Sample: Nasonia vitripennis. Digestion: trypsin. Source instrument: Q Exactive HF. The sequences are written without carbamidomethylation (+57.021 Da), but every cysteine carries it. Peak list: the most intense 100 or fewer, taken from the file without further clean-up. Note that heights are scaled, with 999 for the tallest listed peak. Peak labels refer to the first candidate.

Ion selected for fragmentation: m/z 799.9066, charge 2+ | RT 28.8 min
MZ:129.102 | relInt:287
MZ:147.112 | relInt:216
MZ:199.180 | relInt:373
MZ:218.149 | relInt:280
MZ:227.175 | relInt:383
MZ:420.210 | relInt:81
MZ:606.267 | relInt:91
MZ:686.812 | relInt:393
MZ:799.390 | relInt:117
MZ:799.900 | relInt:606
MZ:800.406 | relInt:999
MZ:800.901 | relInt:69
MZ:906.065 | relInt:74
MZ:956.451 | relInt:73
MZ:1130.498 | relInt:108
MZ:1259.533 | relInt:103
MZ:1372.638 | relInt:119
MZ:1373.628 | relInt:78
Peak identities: y1 +K = 147.112, y2 +A = 218.149, y4 +SD = 420.210, y6 +AD = 606.267, y9 +HNV = 956.451, y11 +SS = 1130.498, y12 +E = 1259.533, y13 +L = 1372.638, y13++ = 686.812, b2 +II = 227.175, y1-H2O = 129.102, a2 = 199.180, parent++ = 799.900, parent++ isotope = 800.406, parent++ 2nd isotope = 800.901
Match: IILESSHNVADSDAK
Confidence: 99%
Mods: none; Mass error: +2.4 ppm; Matched intensity: 94%; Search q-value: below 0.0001